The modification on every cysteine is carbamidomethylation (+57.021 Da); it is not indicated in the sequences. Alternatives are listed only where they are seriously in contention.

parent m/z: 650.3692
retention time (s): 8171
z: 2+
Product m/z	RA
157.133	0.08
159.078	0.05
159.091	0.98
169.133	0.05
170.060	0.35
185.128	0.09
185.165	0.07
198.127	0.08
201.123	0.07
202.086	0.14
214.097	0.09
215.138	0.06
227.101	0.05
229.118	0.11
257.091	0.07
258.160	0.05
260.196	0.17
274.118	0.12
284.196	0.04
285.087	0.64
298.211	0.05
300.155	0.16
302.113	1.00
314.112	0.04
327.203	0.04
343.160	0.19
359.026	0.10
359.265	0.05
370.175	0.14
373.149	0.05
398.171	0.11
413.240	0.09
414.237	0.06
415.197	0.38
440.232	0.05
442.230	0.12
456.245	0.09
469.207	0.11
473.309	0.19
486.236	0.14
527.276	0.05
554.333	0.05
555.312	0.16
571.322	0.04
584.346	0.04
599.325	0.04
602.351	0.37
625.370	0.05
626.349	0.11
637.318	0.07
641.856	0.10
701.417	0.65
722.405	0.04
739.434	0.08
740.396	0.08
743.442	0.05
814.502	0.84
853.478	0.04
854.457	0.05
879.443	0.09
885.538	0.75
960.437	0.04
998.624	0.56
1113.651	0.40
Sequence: WDLALVENVIK, probability 0.99
PTMs: none; Precursor mass error: +0.3 ppm; Share of listed intensity explained: 70%; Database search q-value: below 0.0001; Protein match: Bifunctional protein GlmU (glmU, O66863); Measured neutral mass: 1298.724 Da
Identified fragments: int. LA-CO (157.13) | immonium W (159.09) | int. LA (185.13) | int. DL-CO (201.12) | int. DL (229.12) | y2 (260.20) | a2 (274.12) | int. ALV (284.20) | int. LAL (298.21) | int. DLA (300.16) | b2 (302.11) | int. NVI (327.20) | int. VEN (343.16) | y3 (359.27) | int. DLAL (413.24) | b3 (415.20) | int. VENV (442.23) | int. LVEN (456.25) | y4 (473.31) | b4 (486.24) | y5-H2O (584.35) | y5 (602.35) | parent-NH3²⁺ (641.86) | y6 (701.42) | y7 (814.50) | y8 (885.54) | y9 (998.62) | y10 (1113.65)

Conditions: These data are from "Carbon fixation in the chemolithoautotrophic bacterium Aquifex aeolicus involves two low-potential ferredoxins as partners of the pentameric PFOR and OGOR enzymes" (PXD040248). The sample was obtained from Aquifex aeolicus. Sample details: strain: VF5; material: cells; medium: SME mineral medium with H2/CO2 and thiosulfate; time: late exponential phase; extract: soluble fraction. Digest: trypsin. Peptides were fragmented with HCD and the spectra were recorded on Q Exactive.